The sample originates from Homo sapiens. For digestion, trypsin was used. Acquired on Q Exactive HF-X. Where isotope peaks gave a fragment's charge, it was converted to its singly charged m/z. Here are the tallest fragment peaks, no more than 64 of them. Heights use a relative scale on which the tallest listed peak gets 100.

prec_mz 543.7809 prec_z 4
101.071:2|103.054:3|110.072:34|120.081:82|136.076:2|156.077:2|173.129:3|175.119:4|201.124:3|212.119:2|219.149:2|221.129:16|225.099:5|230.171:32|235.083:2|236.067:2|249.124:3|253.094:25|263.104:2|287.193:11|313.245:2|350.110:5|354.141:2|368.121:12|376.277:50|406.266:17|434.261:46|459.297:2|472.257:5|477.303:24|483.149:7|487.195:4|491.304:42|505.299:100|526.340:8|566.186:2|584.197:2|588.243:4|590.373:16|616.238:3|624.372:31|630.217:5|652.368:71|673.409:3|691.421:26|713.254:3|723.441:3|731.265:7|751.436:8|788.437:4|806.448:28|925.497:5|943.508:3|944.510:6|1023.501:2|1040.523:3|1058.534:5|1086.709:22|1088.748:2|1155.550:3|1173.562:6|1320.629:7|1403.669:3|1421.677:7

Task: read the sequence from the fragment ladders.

The precursor is at m/z 543.7809, its charge is 4+, and its neutral mass is 2171.094 Da.

From the C-terminus, the y series, with water plus one proton (19.018) as its origin:
y1 376.277: +357.259 = K(+229.16)
y2 491.304: +115.027 = D
y3 590.373: +99.069 = V
y4 691.421: +101.048 = T
y5 806.448: +115.027 = D
y6 943.508: +137.060 = H
y7 1058.534: +115.026 = D
y8 1173.562: +115.028 = D
y9 1320.629: +147.067 = F
y10 1421.677: +101.048 = T
The gap from the last y ion to the whole peptide (MH+) is 750.42, which corresponds to an unresolved gap

Stepping through the b ions from the N-terminus, beginning from a proton (1.007):
b1 287.193: +286.186 = G with the terminal +229.16
b2 434.261: +147.068 = F
b3 505.299: +71.038 = A
b4 652.368: +147.069 = F
b5 751.436: +99.068 = V

Calculated mass 2171.094 Da; matched peptide (tmt)-GFAFVTFDDHDTVDK(tmt).

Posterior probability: 99%
Interpreted peaks:
imm(H) 110.072
imm(F) 120.081
int. VT-28 173.129
int. VT 201.124
int. TF-28 221.129
int. DH-28 225.099
whole tag 230.171
int. TF 249.124
int. DH 253.094
int. FD 263.104
b_1 287.193
int. HDT 354.141
int. DDH 368.121
y_1 376.277
a_2 406.266
b_2 434.261
y_6^2+ 472.257
a_3 477.303
int. DDHD 483.149
y_2 491.304
b_3 505.299
y_3 590.373
a_4 624.372
b_4 652.368
y_4-18 673.409
y_4 691.421
a_5 723.441
b_5 751.436
y_5-18 788.437
y_5 806.448
y_6-18 925.497
y_6 943.508
y_7-18 1040.523
y_7 1058.534
y_8-18 1155.550
y_8 1173.562
y_9 1320.629
y_10-18 1403.669
y_10 1421.677